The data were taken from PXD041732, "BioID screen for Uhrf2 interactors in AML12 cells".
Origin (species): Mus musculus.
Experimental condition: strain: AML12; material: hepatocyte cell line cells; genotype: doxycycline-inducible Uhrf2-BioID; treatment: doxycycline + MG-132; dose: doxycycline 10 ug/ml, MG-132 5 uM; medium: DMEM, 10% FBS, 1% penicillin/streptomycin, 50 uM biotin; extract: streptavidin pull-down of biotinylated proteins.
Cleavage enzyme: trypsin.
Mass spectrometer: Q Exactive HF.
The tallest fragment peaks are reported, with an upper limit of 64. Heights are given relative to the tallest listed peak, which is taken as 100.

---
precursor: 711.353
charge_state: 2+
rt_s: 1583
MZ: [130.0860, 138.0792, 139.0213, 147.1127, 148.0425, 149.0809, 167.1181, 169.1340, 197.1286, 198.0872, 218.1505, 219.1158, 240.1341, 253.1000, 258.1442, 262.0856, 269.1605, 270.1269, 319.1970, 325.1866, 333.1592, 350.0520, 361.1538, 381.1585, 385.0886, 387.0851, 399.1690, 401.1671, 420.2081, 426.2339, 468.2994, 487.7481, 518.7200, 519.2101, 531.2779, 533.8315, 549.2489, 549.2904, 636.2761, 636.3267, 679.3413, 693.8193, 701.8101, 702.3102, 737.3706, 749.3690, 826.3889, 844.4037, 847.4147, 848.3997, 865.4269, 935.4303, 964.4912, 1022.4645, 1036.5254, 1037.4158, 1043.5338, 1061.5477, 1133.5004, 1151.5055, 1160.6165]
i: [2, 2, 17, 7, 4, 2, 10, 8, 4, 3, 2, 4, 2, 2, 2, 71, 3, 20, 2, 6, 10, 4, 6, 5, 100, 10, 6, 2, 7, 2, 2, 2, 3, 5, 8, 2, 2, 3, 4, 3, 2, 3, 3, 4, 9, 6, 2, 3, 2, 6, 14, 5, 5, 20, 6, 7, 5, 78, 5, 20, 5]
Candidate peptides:
1. GGM[Oxidation]VPVQTSTETAK (99%)
PTMs: oxidation on M3
Intensity explained: 46%
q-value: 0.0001
Taxon: Mus musculus
Neutral mass: 1420.691 Da
Order taken from the database: G1-M3, T10-E11
Peak labels:
y1-NH3 130.0860
y1 147.1127
int. VP-CO 169.1340
int. VP 197.1286
b3-CH4SO 198.0872
y2 218.1505
b3 262.0856
y3 319.1970
int. PVQ 325.1866
a4 333.1592
b4 361.1538
int. PVQT 426.2339
y10^2 531.2779
y5 549.2904
y6 636.3267
y7 737.3706
y8-H2O 847.4147
y8-NH3 848.3997
y8 865.4269
y9 964.4912
y10-H2O 1043.5338
y10 1061.5477
y11 1160.6165